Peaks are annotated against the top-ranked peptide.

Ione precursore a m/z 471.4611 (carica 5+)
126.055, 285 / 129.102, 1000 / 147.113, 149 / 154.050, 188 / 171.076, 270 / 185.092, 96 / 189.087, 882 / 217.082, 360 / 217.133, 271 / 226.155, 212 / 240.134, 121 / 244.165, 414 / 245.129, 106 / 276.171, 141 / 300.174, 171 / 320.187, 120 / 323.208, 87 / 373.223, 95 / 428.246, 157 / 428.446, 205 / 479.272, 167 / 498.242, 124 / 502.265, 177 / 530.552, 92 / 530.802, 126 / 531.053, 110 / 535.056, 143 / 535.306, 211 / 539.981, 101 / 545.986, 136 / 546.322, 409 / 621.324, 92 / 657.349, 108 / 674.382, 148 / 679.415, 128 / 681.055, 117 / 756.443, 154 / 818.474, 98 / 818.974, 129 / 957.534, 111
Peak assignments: y1 at 147.113 | y2 at 244.165 | y5 at 546.322 | y6 at 674.382 | y9 at 957.534 | y9²⁺ at 479.272 | y15²⁺ at 818.474 | y15³⁺ at 545.986 | y19⁵⁺ at 428.246 | b2 at 217.082 | y1-H2O at 129.102 | y2-H2O at 226.155 | a2 at 189.087 | int PPK at 323.208 | int PFK at 373.223 | int EPFK at 502.265 | int PPKVEK at 679.415 | y19⁵⁺+i at 428.446 | y15²⁺+i at 818.974
Candidate: SEPFKEPPKVEKPSVQSSKPK
Reliability: 90%
Elemental formula: C106H173N27O33 | Mass error: +0.1 ppm | Share of listed intensity explained: 62% | Backbone bonds with an ion: 7 of 20 | Protein: Microtubule-associated protein 6 (MAP6, Q96JE9) | Position in protein: 365-385 | Species: Homo sapiens | Order taken from the database: S1-E2, P3-E6, P7-K12, P13-V15, S17-K19

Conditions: Sample source (organism): Homo sapiens. Conditions of this sample: clinical group: histologically normal; time: adult; material: spinal cord; extract: basic reversed-phase peptide fractionation; method: basic reversed-phase fractionation, LTQ Orbitrap Elite; fraction: 01. Fragmentation was carried out by HCD.